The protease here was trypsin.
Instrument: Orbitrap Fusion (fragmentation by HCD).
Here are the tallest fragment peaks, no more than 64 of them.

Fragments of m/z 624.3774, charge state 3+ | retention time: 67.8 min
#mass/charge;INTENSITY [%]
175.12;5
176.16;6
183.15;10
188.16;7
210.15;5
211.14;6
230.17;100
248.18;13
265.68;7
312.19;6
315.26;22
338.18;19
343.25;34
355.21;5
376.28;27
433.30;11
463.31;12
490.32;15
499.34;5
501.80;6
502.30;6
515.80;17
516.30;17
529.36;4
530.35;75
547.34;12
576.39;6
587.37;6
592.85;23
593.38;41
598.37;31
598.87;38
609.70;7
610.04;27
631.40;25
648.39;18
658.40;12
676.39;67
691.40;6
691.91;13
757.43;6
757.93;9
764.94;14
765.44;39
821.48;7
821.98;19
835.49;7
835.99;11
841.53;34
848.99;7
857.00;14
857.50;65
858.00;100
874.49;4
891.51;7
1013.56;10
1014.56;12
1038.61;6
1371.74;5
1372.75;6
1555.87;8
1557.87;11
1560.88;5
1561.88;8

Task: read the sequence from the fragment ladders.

From precursor m/z 624.3774 and charge 3+, the neutral mass comes to 1870.110 Da.

y series | from C-terminus | start H2O + H+ (19.018):
y1 376.28: +357.26 = K(+229.16)
y2 433.30: +57.02 = G
y3 530.35: +97.05 = P
y4 631.40: +101.05 = T
y6 841.53: +210.13 = a mass that would fit L/I + P
From the final y ion to the full peptide (MH+): 1029.59 = unidentified residues

b ladder (N-terminus first), start = proton (1.007):
b1 343.25: +342.24 = L/I with the terminal +229.16
b2 490.32: +147.07 = F
b3 547.34: +57.02 = G
b4 676.39: +129.05 = E
b6 874.49: +198.10 = a mass that would fit P + T

Given the precursor mass, the b ion at 874.49 and the y ion at 841.53 break bonds that are 156.10 apart: R

Result: [TMT6plex]-LFGE[gap 198.10]R[gap 210.13]TPGK[TMT6plex], incomplete where a mass is shown. Read L as L or I.

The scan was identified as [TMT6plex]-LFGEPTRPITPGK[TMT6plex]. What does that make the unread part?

- PT: calculated 198.100, observed 198.10
- PI: calculated 210.137, observed 210.13
Its calculated mass is 1870.108 Da, and the precursor gives 1870.110.

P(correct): 99%
Labelled peaks: cleaved tag 230.17 | y3++ 265.68 | int. PIT 312.19 | a1 315.26 | b1 343.25 | int. PTR 355.21 | y1 376.28 | y2 433.30 | b2 490.32 | b7++ 515.80 | b7++ isotope 516.30 | y3 530.35 | b3 547.34 | y9++ 598.37 | y9++ isotope 598.87 | y4 631.40 | a4 648.39 | b4 676.39 | y11++ 691.40 | y12++ 764.94 | y6 841.53 | b6 874.49 | b7-NH3 1013.56 | b7-NH3 isotope 1014.56